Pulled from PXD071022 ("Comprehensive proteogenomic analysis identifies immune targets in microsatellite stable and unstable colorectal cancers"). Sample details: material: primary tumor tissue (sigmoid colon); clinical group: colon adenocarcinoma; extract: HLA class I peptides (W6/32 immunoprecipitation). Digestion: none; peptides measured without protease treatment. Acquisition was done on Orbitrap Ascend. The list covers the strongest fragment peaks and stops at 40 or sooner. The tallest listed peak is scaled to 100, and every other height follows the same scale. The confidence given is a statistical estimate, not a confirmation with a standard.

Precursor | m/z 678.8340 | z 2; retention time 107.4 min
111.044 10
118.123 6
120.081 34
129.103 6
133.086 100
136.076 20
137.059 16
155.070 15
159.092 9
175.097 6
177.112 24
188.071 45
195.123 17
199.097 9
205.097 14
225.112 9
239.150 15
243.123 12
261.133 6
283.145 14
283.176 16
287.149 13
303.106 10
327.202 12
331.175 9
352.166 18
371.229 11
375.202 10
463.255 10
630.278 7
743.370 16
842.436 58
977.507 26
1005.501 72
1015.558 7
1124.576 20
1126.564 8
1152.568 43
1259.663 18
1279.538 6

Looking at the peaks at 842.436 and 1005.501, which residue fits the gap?
Here the gap is 163.065, a match for tyrosine (Y) with its residue mass of 163.063.

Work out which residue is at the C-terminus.
Tryptophan, i.e. W.

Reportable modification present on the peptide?
Nope.

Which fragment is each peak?
y(1) +W 205.097
y(2) +F 352.166
y(8) 1126.564
b(5) 630.278
b(6) +L 743.370
b(7) +V 842.436
b(8) +Y 1005.501
b(9) +F 1152.568
a(8) 977.507
a(9) 1124.576
Imm-F 120.081
Imm-Y 136.076
Imm-W 159.092

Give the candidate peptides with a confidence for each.
TERQDLVYFW (0.99)

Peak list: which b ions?
b5, b6, b7, b8 and b9.